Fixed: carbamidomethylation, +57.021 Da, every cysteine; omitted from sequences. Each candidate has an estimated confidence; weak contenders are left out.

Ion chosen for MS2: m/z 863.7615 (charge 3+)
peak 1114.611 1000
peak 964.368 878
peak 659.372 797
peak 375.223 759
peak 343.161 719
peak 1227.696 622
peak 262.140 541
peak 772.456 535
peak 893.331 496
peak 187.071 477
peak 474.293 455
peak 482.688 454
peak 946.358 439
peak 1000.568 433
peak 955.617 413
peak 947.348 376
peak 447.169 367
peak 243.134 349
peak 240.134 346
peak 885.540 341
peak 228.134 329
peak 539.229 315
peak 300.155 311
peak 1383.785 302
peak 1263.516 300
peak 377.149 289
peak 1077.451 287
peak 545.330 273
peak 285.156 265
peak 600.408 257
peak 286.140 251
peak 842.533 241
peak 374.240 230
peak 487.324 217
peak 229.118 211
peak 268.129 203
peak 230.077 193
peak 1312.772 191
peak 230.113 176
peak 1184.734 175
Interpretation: TGAM(+15.99)SADNEAIEGVLNDLINAVLDK
Probability correct: 99%
Not ruled out: none
Precursor mass error: -0.5 ppm; Source protein: Lipoprotein (VSAL_I0946, B6EIC0); Stretches of unproven order: T1-A3, S5-E9, D24-K25
Annotated peaks:
peak 1114.611 1000 = y10
peak 964.368 878 = b10
peak 659.372 797 = y6
peak 375.223 759 = y3
peak 343.161 719 = internal-LND
peak 1227.696 622 = y11
peak 262.140 541 = y2
peak 772.456 535 = y7
peak 893.331 496 = b9
peak 187.071 477 = internal-AD
peak 474.293 455 = y4
peak 482.688 454 = ?
peak 946.358 439 = b10-H2O
peak 1000.568 433 = y9
peak 955.617 413 = ?
peak 947.348 376 = b10-NH3
peak 447.169 367 = ?
peak 243.134 349 = internal-IE
peak 240.134 346 = ?
peak 885.540 341 = y8
peak 228.134 329 = internal-LN
peak 539.229 315 = ?
peak 300.155 311 = internal-IEG
peak 1383.785 302 = y13
peak 1263.516 300 = b13
peak 377.149 289 = b4
peak 1077.451 287 = b11
peak 545.330 273 = y5
peak 285.156 265 = internal-NAV
peak 600.408 257 = ?
peak 286.140 251 = internal-EGV
peak 842.533 241 = ?
peak 374.240 230 = ?
peak 487.324 217 = ?
peak 229.118 211 = internal-DL
peak 268.129 203 = internal-EGV-H2O
peak 230.077 193 = internal-DN
peak 1312.772 191 = ?
peak 230.113 176 = b3
peak 1184.734 175 = ?

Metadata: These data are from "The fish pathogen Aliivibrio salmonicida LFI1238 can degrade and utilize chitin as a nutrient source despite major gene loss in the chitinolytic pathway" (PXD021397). The material is from Aliivibrio salmonicida LFI1238. Enzymatic digestion was performed using trypsin. The instrument in this experiment was Q Exactive; ions were fragmented by HCD.